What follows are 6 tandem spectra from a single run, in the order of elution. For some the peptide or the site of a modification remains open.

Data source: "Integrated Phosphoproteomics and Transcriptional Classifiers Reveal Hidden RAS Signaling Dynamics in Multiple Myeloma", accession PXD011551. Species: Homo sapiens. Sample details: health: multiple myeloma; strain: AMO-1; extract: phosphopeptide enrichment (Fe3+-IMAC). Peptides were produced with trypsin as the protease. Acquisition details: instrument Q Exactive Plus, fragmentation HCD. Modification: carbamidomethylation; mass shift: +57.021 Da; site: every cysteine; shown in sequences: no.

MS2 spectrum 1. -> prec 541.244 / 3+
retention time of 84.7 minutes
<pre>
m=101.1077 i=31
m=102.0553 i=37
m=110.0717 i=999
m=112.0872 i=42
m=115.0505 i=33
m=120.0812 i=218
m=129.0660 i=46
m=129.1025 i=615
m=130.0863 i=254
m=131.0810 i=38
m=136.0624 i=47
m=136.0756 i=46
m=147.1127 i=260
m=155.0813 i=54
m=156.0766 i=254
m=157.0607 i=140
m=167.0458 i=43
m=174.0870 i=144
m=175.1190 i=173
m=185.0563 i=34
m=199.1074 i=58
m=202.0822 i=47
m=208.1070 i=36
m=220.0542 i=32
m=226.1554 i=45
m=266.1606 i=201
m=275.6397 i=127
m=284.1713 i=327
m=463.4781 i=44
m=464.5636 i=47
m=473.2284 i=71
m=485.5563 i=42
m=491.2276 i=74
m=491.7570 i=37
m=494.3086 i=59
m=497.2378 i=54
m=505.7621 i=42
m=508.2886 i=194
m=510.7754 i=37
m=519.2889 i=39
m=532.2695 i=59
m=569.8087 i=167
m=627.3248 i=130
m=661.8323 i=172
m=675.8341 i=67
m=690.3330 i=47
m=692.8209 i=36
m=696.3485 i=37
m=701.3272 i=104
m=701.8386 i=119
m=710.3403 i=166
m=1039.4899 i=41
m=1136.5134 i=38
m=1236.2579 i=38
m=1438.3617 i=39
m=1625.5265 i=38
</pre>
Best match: NSS[Phospho]DTCLRNPLHK, confident
What each peak is:
101.1077  immonium K
110.0717  immonium H
112.0872  immonium R-NH3
129.1025  y1-H2O
130.0863  y1-NH3
147.1127  y1
174.0870  a2
185.0563  b2-NH3
202.0822  b2
266.1606  y2-H2O
284.1713  y2
494.3086  y4
510.7754  y8-NH3²⁺
519.2889  y8²⁺
569.8087  y9²⁺
627.3248  y10²⁺
661.8323  y11-H3PO4²⁺

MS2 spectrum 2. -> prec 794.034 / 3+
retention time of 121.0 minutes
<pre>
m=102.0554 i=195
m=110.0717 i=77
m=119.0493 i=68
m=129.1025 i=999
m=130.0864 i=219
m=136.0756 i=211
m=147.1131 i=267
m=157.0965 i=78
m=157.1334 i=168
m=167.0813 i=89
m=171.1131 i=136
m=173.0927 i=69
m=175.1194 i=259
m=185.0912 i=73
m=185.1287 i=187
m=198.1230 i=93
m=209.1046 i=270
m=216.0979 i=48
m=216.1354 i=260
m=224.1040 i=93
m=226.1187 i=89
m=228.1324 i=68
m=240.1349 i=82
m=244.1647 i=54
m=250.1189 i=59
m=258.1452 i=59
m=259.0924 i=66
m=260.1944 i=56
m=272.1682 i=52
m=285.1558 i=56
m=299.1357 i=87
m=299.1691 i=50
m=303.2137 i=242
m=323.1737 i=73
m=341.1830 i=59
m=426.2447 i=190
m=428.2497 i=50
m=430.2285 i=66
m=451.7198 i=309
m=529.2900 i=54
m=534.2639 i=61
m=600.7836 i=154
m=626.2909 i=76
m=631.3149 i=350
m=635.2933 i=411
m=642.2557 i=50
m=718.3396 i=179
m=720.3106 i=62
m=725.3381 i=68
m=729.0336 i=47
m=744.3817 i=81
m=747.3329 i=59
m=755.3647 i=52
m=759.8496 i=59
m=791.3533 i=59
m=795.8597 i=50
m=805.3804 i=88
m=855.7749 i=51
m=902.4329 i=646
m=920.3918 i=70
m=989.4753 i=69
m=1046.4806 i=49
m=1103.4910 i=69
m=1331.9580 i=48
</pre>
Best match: ALSSAVQASPTS[Phospho]PGGSPSSPSSGQR, possible; or ALSSAVQAS[Phospho]PTSPGGSPSSPSSGQR, unlikely
Same sequence; the site is what is uncertain.
What each peak is for the first candidate:
157.1334  a2
175.1194  y1
185.1287  b2
240.1349  internal SAV-H2O
244.1647  a3
258.1452  internal SAV
299.1357  internal PGGS
299.1691  internal AVQ
341.1830  b4-H2O
430.2285  b5
451.7198  y9²⁺
529.2900  b6
534.2639  y5
600.7836  y13²⁺
631.3149  y6
635.2933  y14-H3PO4²⁺
718.3396  y7
805.3804  y8
902.4329  y9
989.4753  y10
1046.4806  y11

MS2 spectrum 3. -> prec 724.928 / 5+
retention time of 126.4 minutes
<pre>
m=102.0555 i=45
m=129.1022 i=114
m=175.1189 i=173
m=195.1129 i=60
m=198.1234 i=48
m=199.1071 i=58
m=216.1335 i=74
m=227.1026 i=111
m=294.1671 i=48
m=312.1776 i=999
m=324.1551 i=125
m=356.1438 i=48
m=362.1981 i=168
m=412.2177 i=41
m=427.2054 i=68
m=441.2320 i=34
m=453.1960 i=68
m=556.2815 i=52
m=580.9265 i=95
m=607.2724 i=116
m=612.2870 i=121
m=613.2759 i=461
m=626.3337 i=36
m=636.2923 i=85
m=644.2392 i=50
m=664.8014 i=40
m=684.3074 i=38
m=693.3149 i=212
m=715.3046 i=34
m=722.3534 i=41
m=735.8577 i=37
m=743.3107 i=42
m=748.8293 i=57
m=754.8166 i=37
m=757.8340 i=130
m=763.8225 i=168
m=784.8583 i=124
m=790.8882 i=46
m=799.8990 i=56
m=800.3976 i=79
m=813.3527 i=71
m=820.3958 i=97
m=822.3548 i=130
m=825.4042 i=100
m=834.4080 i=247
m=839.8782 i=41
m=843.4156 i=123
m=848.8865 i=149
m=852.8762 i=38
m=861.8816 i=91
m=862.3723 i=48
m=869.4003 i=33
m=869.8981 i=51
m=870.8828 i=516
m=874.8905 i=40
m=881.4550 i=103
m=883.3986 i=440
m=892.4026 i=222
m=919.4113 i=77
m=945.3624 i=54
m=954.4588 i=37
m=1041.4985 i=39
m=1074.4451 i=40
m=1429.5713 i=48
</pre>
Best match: KSS[Phospho]FNVSDVARPEAAGSPPEEGGCTEGTPAKDHR, probable; or KS[Phospho]SFNVSDVARPEAAGSPPEEGGCTEGTPAKDHR, unlikely
Same sequence; the site is what is uncertain.
What each peak is for the first candidate:
102.0555  immonium E
175.1189  y1
195.1129  internal PP
198.1234  b2-H2O
199.1071  b2-NH3
216.1335  b2
227.1026  internal PE
294.1671  y2-H2O
312.1776  y2
324.1551  internal PPE
356.1438  internal PEE
362.1981  y6²⁺
412.2177  internal PAKD
427.2054  y3
441.2320  y8²⁺
453.1960  internal PPEE
556.2815  y10²⁺
580.9265  y16³⁺
613.2759  y17³⁺
626.3337  y5
636.2923  b11²⁺
644.2392  b5
664.8014  y12²⁺
684.3074  y13-H2O²⁺
693.3149  y13²⁺
743.3107  b6
748.8293  y14-H2O²⁺
757.8340  y14²⁺
784.8583  b14²⁺
799.8990  b16-H3PO4²⁺
800.3976  b16-H3PO4²⁺ M+1
813.3527  y15-H2O²⁺
822.3548  y15²⁺
839.8782  b16-H2O²⁺
843.4156  b17-H3PO4²⁺
848.8865  b16²⁺
861.8816  y16-H2O²⁺
862.3723  y16-NH3²⁺
870.8828  y16²⁺
881.4550  y8
883.3986  b17-H2O²⁺
892.4026  b17²⁺
919.4113  y17²⁺
945.3624  b8

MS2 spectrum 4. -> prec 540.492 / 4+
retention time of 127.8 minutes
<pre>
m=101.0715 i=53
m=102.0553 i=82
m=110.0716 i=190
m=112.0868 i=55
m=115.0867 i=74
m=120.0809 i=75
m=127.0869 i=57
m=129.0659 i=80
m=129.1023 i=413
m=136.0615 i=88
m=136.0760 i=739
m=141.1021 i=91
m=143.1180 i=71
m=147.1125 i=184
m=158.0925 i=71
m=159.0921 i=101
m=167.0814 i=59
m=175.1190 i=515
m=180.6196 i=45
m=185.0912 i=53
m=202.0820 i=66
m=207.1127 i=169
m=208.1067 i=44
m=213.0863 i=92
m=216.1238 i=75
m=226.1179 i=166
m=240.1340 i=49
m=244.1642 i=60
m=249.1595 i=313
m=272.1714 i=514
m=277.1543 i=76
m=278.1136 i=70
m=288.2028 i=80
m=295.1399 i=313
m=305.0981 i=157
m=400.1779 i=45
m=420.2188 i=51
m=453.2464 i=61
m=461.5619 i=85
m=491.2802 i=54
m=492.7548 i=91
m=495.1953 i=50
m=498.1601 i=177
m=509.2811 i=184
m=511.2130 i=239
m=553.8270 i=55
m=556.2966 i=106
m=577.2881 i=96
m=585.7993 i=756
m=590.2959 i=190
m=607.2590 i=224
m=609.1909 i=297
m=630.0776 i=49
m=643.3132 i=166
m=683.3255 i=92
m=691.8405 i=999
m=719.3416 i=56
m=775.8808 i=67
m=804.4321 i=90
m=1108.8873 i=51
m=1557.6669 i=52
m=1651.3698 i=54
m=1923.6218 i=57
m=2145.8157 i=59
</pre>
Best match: SES[Phospho]PQPAPDWGSQRPFHR, likely; or S[Phospho]ESPQPAPDWGSQRPFHR, unlikely
Same sequence; the site is what is uncertain.
What each peak is for the first candidate:
101.0715  immonium Q
102.0553  immonium E
110.0716  immonium H
112.0868  immonium R-NH3
120.0809  immonium F
158.0925  y1-NH3
159.0921  immonium W
175.1190  y1
461.5619  y11³⁺
492.7548  y8²⁺
511.2130  b5-H3PO4
556.2966  y4
577.2881  y9-NH3²⁺
585.7993  y9²⁺
609.1909  b5
643.3132  y10²⁺
683.3255  y11-NH3²⁺
691.8405  y11²⁺
775.8808  y13²⁺

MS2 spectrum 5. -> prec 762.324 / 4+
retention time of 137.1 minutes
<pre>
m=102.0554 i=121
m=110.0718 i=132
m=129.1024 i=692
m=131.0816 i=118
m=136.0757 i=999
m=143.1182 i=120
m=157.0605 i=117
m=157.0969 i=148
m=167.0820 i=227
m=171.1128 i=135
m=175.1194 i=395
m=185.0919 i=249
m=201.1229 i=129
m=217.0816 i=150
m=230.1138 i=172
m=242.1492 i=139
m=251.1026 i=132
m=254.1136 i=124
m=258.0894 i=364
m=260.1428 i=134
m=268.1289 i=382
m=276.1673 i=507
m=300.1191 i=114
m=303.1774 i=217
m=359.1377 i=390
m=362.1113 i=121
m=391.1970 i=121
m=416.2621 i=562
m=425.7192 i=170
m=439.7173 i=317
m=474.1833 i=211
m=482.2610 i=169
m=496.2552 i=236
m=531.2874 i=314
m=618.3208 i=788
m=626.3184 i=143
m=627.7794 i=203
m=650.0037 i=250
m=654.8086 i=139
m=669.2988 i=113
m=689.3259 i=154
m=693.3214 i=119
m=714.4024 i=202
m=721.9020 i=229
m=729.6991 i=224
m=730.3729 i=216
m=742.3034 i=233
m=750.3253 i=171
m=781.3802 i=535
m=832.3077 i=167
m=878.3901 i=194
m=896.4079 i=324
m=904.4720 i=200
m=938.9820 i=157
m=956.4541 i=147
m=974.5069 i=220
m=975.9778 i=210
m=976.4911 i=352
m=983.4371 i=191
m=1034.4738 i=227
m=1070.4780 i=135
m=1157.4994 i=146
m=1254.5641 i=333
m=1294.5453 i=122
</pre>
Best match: MKSSSSVTTSETQPCT[Phospho]PSSSDYSDLQR, unlikely; or MKS[Phospho]SSSVTTSETQPCTPSSSDYSDLQR, unlikely; or MKSS[Phospho]SSVTTSETQPCTPSSSDYSDLQR, unlikely; or MKSSS[Phospho]SVTTSETQPCTPSSSDYSDLQR, unlikely
Same sequence; the site is what is uncertain.
What each peak is for the first candidate:
102.0554  immonium E
136.0757  immonium Y
175.1194  y1
260.1428  b2
303.1774  y2
391.1970  y6²⁺
416.2621  y3
474.1833  internal PSSSD
531.2874  y4
618.3208  y5
627.7794  y11²⁺
669.2988  b13-NH3²⁺
689.3259  b7-H2O
781.3802  y6
878.3901  y7-H2O
896.4079  y7
983.4371  y8
1070.4780  y9
1157.4994  y10
1254.5641  y11

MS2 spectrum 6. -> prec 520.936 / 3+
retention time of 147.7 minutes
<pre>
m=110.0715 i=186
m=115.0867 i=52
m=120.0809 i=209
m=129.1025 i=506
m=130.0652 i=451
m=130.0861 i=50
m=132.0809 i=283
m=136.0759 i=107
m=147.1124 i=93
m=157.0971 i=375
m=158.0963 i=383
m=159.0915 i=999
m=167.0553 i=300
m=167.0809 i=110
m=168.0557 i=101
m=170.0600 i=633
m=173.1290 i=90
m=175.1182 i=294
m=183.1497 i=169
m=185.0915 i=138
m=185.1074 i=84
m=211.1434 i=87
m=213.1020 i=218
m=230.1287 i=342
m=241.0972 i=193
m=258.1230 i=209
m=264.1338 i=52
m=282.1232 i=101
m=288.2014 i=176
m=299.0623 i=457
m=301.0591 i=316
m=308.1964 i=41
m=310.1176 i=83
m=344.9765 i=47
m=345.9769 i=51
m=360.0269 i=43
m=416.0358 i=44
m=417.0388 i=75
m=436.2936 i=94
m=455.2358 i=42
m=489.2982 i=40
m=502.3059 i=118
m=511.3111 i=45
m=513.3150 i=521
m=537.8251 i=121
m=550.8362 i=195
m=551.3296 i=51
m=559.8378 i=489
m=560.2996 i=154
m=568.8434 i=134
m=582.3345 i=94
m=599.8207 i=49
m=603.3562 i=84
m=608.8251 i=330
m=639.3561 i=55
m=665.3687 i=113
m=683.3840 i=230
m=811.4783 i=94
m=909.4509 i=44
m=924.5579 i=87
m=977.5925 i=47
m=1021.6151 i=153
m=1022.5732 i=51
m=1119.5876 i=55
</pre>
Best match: WASPPLKTS[Phospho]PQLR, probable
What each peak is:
159.0915  immonium W
175.1182  y1
230.1287  a2
258.1230  b2
288.2014  y2
308.1964  internal PPL
436.2936  internal PPLK
455.2358  y7²⁺
511.3111  y9-H3PO4²⁺
513.3150  y4
559.8378  y10-H3PO4²⁺
560.2996  y9²⁺
582.3345  y5-H3PO4
599.8207  y10-H2O²⁺
603.3562  y11-H3PO4²⁺
608.8251  y10²⁺
683.3840  y6-H3PO4
811.4783  y7-H3PO4
909.4509  y7
924.5579  y8-H3PO4
1021.6151  y9-H3PO4
1119.5876  y9